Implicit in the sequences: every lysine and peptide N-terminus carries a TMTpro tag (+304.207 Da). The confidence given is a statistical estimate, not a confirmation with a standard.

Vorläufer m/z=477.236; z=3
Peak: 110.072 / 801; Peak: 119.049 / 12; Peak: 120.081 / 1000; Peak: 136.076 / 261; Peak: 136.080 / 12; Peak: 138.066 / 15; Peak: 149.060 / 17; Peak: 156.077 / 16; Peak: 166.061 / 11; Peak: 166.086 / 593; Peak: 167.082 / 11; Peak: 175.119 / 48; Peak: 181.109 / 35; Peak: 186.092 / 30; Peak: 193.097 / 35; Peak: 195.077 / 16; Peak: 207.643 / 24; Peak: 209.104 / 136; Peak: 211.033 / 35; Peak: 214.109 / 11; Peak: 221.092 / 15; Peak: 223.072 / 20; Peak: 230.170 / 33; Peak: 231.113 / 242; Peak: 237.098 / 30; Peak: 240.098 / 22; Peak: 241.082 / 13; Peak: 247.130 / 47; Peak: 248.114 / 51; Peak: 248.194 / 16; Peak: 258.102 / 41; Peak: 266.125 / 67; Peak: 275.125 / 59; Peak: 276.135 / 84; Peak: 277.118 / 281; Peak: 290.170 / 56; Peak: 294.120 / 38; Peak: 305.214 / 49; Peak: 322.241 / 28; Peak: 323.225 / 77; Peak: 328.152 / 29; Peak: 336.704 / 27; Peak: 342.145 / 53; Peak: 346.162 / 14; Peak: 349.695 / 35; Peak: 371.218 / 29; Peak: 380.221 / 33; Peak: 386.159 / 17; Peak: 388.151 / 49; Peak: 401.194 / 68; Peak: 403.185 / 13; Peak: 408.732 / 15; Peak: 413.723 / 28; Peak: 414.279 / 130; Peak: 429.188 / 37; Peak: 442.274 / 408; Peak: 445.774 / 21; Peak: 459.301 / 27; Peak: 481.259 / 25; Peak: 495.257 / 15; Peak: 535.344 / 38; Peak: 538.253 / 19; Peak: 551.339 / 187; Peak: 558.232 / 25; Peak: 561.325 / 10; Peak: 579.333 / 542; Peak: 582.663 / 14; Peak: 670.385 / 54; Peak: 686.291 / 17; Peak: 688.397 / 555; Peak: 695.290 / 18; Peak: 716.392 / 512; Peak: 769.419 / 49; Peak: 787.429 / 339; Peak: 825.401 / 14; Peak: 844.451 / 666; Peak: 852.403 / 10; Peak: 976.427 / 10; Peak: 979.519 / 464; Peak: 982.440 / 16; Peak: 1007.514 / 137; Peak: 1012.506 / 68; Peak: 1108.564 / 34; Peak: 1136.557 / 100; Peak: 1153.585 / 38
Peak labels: y1 +F 166.086, b1 +H 442.274, b2 +H 579.333, b2²⁺ 290.170, b3 +H 716.392, b4 +A 787.429, b5 +G 844.451, b6 +Y 1007.514, b7 +E 1136.557, y2-H2O 276.135, y2-NH3 277.118, b2-H2O 561.325, b3-H2O²⁺ 349.695, b4-H2O 769.419, b5-H2O²⁺ 413.723, b6-H2O²⁺ 495.257, a1 414.279, a2 551.339, a3 688.397, a6 979.519, a7 1108.564, int HA-CO 181.109, int GY-CO 193.097, int HA 209.104, int GY 221.092, int HH-CO 247.130, int HAG 266.125, int HH 275.125, int HHA 346.162, int HHAG 403.185, int HAGY 429.188, imm H 110.072, imm F 120.081, imm Y 136.076, tag ion 305.214
ID: HHHAGYEQF (0.99)
Modified residues: only the fixed ones; Molecular formula: C59[13C]7H89N17[15N]2O17; Monoisotopic mass: 1428.6859 Da; Source protein: Lysosome-associated membrane glycoprotein 2 (LAMP2, P13473); Position in protein: 402-410; Taxon: Homo sapiens; Residues whose order the peaks leave open: none

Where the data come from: The biological material was derived from Homo sapiens. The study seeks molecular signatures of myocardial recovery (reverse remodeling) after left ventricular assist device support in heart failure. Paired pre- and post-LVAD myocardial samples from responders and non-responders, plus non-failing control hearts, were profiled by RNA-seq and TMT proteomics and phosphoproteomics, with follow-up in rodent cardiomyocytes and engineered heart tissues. The proteins were cleaved with trypsin. Recorded on Q Exactive HF-X. Processing: isotope clusters collapsed and converted to charge 1; other peaks left as measured.